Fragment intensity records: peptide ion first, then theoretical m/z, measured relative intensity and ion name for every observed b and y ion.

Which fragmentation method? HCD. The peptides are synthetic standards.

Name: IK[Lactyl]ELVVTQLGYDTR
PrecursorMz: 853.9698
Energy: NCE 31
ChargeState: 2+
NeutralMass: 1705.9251
moz: [175.1190, 276.1666, 314.2074, 391.1936, 443.2500, 554.2569, 556.3341, 611.2784, 632.8484, 655.4025, 724.3624, 754.4709, 852.4210, 953.4687, 983.5771, 1052.5371, 1096.6613, 1151.6055, 1264.6896, 1393.7322, 1593.8483]
i: [20, 76, 80, 6, 100, 4, 24, 35, 1, 16, 23, 5, 21, 57, 2, 90, 1, 44, 34, 63, 1]
label: ["y1", "y2", "b2", "y3", "b3", "y4", "b4", "y5", "y11^2", "b5", "y6", "b6", "y7", "y8", "b8", "y9", "b9", "y10", "y11", "y12", "y13"]

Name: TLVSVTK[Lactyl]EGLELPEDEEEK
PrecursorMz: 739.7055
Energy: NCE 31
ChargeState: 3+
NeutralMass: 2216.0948
moz: [147.1128, 203.1026, 215.1390, 276.1554, 314.2074, 401.2395, 405.1980, 438.1851, 494.7271, 534.2406, 550.8135, 615.3348, 649.2675, 720.4033, 778.3101, 801.4716, 808.8805, 875.3629, 930.5142, 987.5357, 988.4470, 1036.0018, 1100.6198, 1117.4895, 1229.6624, 1230.5736, 1287.5951, 1416.6377, 1616.7538, 1717.8014]
i: [16, 1, 59, 9, 2, 4, 4, 38, 3, 7, 1, 3, 15, 1, 5, 2, 2, 100, 2, 10, 22, 1, 2, 17, 4, 2, 11, 2, 3, 1]
label: ["y1", "y3^2", "b2", "y2", "b3", "b4", "y3", "y7^2", "y8^2", "y4", "b10^2", "b11^2", "y5", "b13^2", "y6", "b7", "y13^2", "y7", "b8", "b9", "y8", "b18^2", "b10", "y9", "b11", "y10", "y11", "y12", "y13", "y14"]

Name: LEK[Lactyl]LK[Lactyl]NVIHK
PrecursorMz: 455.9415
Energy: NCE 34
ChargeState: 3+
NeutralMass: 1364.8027
moz: [147.1128, 243.1339, 284.1717, 397.2558, 405.7452, 443.2500, 462.2873, 496.3242, 556.3341, 562.3453, 610.3559, 610.3671, 810.4832, 923.5673]
i: [39, 15, 81, 44, 6, 100, 7, 23, 16, 10, 48, 48, 49, 32]
label: ["y1", "b2", "y2", "y3", "y6^2", "b3", "y7^2", "y4", "b4", "y8^2", "b9^2", "y5", "y6", "y7"]

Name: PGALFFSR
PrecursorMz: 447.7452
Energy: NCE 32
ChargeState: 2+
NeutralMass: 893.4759
moz: [155.0815, 175.1190, 226.1186, 262.1510, 278.6476, 335.1896, 339.2027, 409.2194, 486.2711, 556.2878, 633.3395, 669.3719, 740.4090, 797.4304]
i: [43, 47, 57, 20, 1, 2, 9, 13, 2, 45, 3, 21, 25, 100]
label: ["b2", "y1", "b3", "y2", "y4^2", "y5^2", "b4", "y3", "b5", "y4", "b6", "y5", "y6", "y7"]

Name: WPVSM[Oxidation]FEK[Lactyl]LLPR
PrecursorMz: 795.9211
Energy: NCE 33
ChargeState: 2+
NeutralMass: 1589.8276
moz: [175.1190, 272.1717, 284.1393, 383.2078, 385.2558, 470.2398, 498.3398, 561.3048, 698.4559, 702.8814, 827.4985, 1121.6023, 1208.6344, 1307.7028, 1404.7555]
i: [54, 99, 37, 57, 41, 7, 24, 7, 40, 62, 36, 30, 100, 40, 36]
label: ["y1", "y2", "b2", "b3", "y3", "b4", "y4", "y8^2", "y5", "y11^2", "y6", "y8", "y9", "y10", "y11"]

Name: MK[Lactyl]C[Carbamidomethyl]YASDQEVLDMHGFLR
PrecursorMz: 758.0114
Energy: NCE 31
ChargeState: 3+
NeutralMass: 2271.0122
moz: [175.1190, 288.2030, 332.1638, 363.6511, 380.6998, 435.2714, 438.2133, 492.2929, 494.7553, 528.7099, 544.2895, 608.8108, 629.3518, 642.7654, 672.8401, 726.2949, 760.3923, 773.8696, 809.3881, 875.4193, 890.9198, 928.3539, 970.9351, 988.5033, 992.9155, 1049.4575, 1087.5717, 1216.6143, 1344.6729, 1459.6998, 1546.7318, 1617.7689]
i: [46, 14, 100, 4, 7, 8, 14, 48, 15, 10, 5, 7, 44, 4, 10, 1, 42, 6, 30, 69, 18, 3, 2, 76, 3, 1, 40, 20, 7, 6, 10, 7]
label: ["y1", "y2", "b2", "b5^2", "y6^2", "y3", "y7^2", "y4", "y8^2", "b8^2", "y9^2", "y10^2", "y5", "b10^2", "y11^2", "b5", "y6", "y13^2", "y14^2", "y7", "y15^2", "b7", "y16^2", "y8", "b16^2", "b17^2", "y9", "y10", "y11", "y12", "y13", "y14"]

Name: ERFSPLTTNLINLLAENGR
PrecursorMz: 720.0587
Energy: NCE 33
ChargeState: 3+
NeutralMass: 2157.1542
moz: [175.1190, 232.1404, 286.1510, 309.1557, 330.1772, 346.1833, 365.6978, 416.2216, 433.2194, 475.2259, 520.2514, 523.7669, 546.2631, 580.3090, 636.8510, 659.3471, 693.8724, 730.3882, 750.4145, 772.4312, 831.4359, 886.4741, 932.4836, 992.5286, 999.5582, 1046.5265, 1112.6422, 1159.6106, 1226.6852, 1272.6947, 1386.7375, 1499.8217]
i: [13, 4, 3, 6, 2, 16, 2, 10, 2, 21, 12, 7, 64, 32, 3, 64, 3, 23, 13, 28, 18, 100, 15, 2, 39, 52, 8, 41, 5, 8, 8, 2]
label: ["y1", "y2", "b2", "b5^2", "y6^2", "y3", "b6^2", "b7^2", "b3", "y4", "b4", "b9^2", "y5", "b10^2", "b11^2", "y6", "b12^2", "b6", "b13^2", "y7", "b7", "y8", "b8", "b18^2", "y9", "b9", "y10", "b10", "y11", "b11", "b12", "b13"]

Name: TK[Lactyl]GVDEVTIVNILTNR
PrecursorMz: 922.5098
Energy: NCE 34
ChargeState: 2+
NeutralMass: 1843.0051
moz: [175.1190, 289.1619, 302.1711, 359.1925, 390.2096, 458.2609, 503.2936, 573.2878, 616.3777, 702.3304, 730.4206, 801.3989, 829.4890, 902.4465, 942.5731, 1015.5306, 1043.6207, 1114.5990, 1142.6892, 1271.7318, 1386.7587, 1485.8271, 1542.8486]
i: [13, 4, 51, 58, 17, 13, 22, 7, 17, 5, 31, 3, 47, 1, 29, 1, 100, 1, 44, 34, 75, 14, 87]
label: ["y1", "y2", "b2", "b3", "y3", "b4", "y4", "b5", "y5", "b6", "y6", "b7", "y7", "b8", "y8", "b9", "y9", "b10", "y10", "y11", "y12", "y13", "y14"]

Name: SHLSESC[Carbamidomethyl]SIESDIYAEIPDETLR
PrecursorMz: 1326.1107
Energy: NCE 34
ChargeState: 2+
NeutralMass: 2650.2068
moz: [175.1190, 225.0982, 338.1823, 425.2143, 518.2933, 554.2569, 641.2889, 730.3730, 843.4570, 972.4996, 1043.5367, 1206.6001, 1319.6842, 1521.7432, 1650.7858, 1850.9019]
i: [23, 100, 52, 15, 39, 14, 13, 67, 29, 13, 19, 18, 23, 11, 17, 10]
label: ["y1", "b2", "b3", "b4", "y4", "b5", "b6", "y6", "y7", "y8", "y9", "y10", "y11", "y13", "y14", "y16"]